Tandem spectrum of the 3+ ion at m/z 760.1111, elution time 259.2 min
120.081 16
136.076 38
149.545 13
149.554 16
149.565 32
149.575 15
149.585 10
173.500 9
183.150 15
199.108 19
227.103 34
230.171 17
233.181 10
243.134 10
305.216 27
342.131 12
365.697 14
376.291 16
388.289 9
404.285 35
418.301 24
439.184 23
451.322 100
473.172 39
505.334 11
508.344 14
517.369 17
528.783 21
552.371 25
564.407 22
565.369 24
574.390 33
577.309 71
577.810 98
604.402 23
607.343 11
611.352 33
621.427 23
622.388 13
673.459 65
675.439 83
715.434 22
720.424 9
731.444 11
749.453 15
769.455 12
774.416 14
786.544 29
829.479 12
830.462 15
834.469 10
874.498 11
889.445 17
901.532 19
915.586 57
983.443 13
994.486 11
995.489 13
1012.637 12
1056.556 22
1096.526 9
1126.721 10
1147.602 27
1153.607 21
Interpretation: (+304.21)-VIGVLEPLPPEDYTK(+304.21)
Confidence: 99%
Calculated mass: 2277.3117 Da
Matched intensity: 50%
Backbone bonds with an ion: 13 of 14
Source protein: Elongation factor G, mitochondrial (Gfm1, Q8K0D5)
Residues: 552-566
Species: Mus musculus
Observed mass: 2277.311 Da
Explained peaks:
* 451.322 = y1
* 577.810 = y7²⁺+i
* 577.309 = y7²⁺
* 673.459 = b4
* 915.586 = b6
* 136.076 = imm(Y)
* 404.285 = b1
* 574.390 = b3
* 786.544 = b5
* 305.216 = intact tag
* 552.371 = y2
* 439.184 = PPED internal
* 1056.556 = y6
* 715.434 = y3
* 1153.607 = y7
* 528.783 = y6²⁺
* 517.369 = b2
* 376.291 = a1
* 830.462 = y4
* 342.131 = PED internal
* 1012.637 = b7

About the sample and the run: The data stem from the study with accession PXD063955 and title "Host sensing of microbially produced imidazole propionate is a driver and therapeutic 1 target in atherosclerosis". Species of origin: Mus musculus. Proteins were subjected to digestion with trypsin. Peptides were fragmented with HCD and the spectra were recorded on Orbitrap Fusion.